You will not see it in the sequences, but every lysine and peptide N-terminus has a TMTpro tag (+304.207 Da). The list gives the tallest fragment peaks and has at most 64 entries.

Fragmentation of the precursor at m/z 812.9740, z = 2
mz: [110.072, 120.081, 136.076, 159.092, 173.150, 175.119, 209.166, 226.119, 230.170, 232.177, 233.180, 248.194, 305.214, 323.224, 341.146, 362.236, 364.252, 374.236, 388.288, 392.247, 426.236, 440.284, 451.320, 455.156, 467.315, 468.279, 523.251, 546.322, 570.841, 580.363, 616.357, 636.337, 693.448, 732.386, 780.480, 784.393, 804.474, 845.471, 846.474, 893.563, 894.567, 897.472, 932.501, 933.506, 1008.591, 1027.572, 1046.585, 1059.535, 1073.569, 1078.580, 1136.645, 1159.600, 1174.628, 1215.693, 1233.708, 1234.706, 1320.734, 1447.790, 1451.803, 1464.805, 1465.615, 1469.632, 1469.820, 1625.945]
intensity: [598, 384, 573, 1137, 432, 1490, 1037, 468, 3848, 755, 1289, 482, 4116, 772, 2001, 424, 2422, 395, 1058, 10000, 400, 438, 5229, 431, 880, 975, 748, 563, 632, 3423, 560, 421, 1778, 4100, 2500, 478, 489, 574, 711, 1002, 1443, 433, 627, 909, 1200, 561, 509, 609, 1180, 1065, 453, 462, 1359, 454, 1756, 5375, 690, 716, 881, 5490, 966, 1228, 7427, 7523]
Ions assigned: 226.119 (internal PGA) | 305.214 (intact tag) | 341.146 (internal PGAD) | 364.252 (a1) | 392.247 (b1) | 451.320 (y1) | 546.322 (b3) | 580.363 (y2) | 693.448 (y3) | 732.386 (b5) | 780.480 (y4) | 845.471 (b6) | 893.563 (y5) | 932.501 (b7) | 1008.591 (y6) | 1027.572 (b8-H2O) | 1136.645 (y8) | 1174.628 (b9) | 1215.693 (y9-H2O) | 1233.708 (y9)
Proposed peptide: SPGADLSLEK (prob. 99%)
Modified residues: only the fixed ones; Chemical formula: C59[13C]14H123N13[15N]4O23; Monoisotopic mass: 1623.9329 Da; Error: +0.3 ppm; Protein match: Peroxisomal acyl-coenzyme A oxidase 3 (ACOX3, O15254); Residues: 64-73; Species: Homo sapiens; Observed mass: 1623.933 Da

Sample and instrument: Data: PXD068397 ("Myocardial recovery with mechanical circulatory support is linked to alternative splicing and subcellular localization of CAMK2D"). The analysed material came from Homo sapiens. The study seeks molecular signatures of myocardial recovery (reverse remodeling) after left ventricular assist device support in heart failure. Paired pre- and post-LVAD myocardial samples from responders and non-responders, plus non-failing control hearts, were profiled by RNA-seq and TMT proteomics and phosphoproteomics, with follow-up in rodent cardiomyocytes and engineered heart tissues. Digestion enzyme: trypsin. Data acquired on Q Exactive HF-X. The software merged each recognised isotope cluster into one peak at charge 1.